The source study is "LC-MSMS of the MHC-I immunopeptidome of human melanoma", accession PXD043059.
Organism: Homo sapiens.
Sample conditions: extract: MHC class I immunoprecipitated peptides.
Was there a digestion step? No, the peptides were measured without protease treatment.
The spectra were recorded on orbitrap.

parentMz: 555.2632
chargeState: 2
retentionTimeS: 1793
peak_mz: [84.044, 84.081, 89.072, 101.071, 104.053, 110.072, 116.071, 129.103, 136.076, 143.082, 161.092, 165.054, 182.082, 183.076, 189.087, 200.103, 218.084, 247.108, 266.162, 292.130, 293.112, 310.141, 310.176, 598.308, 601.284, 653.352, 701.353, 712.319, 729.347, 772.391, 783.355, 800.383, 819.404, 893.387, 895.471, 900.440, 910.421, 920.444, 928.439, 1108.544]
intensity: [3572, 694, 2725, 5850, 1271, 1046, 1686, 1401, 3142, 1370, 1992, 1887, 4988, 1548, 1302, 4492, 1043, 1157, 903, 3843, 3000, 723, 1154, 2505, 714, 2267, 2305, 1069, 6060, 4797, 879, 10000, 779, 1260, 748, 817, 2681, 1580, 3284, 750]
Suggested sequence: AQQRNMAQY
Estimated confidence: almost certain
Modified residues: none
Formula: C45H72N16O15S
Error: +3.1 ppm
Cleavages seen: 5 of 8
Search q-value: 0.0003
From protein: 1-phosphatidylinositol 4,5-bisphosphate phosphodiesterase gamma-1 (PLCG1, P19174)
Protein positions: 420-428
Precursor neutral mass: 1108.512 Da
Order not shown by the fragments: A1-Q2, Q3-N5
Identified fragments:
m/z 84.04: immonium Q-NH3
m/z 101.07: immonium Q
m/z 104.05: immonium M
m/z 136.08: immonium Y
m/z 182.08: y1
m/z 183.08: b2-NH3
m/z 200.10: b2
m/z 292.13: y2-H2O
m/z 293.11: y2-NH3
m/z 310.14: y2
m/z 598.31: b5
m/z 701.35: a6
m/z 712.32: b6-NH3
m/z 729.35: b6
m/z 772.39: a7
m/z 783.36: b7-NH3
m/z 800.38: b7
m/z 893.39: y7-NH3
m/z 910.42: y7
m/z 928.44: b8